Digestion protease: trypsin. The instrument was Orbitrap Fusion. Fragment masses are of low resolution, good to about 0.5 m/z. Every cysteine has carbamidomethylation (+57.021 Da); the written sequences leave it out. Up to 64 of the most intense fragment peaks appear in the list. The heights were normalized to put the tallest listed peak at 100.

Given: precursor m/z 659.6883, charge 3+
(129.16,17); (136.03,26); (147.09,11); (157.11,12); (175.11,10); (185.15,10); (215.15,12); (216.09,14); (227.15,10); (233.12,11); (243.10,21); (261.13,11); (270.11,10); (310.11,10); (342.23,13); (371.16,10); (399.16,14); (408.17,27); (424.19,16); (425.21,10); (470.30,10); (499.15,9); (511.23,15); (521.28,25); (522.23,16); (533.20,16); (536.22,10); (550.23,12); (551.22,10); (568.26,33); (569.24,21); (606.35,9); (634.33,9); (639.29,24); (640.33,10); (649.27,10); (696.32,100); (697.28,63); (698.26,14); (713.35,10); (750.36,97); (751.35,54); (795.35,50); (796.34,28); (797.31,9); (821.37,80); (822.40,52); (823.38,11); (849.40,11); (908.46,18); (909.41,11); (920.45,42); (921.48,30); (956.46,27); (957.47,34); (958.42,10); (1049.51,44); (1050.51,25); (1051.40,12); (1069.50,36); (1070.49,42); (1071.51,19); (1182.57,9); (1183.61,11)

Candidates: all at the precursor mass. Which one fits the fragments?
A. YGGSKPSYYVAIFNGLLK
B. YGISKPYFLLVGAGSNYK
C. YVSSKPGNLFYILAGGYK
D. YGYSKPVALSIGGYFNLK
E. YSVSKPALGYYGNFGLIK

Choice B (YGISKPYFLLVGAGSNYK).

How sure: very strong
Fragment matches: 147.09 y1, 310.11 y2, 424.19 y3, 511.23 y4, 568.26 y5, 639.29 y6, 696.32 y7, 795.35 y8, 908.46 y9, 956.46 b8, 1069.50 b9, 1182.57 b10, 550.23 y5-H2O, 521.28 a5, 136.03 immonium Y, 640.33 y6 isotope, 796.34 y8 isotope, 909.41 y9 isotope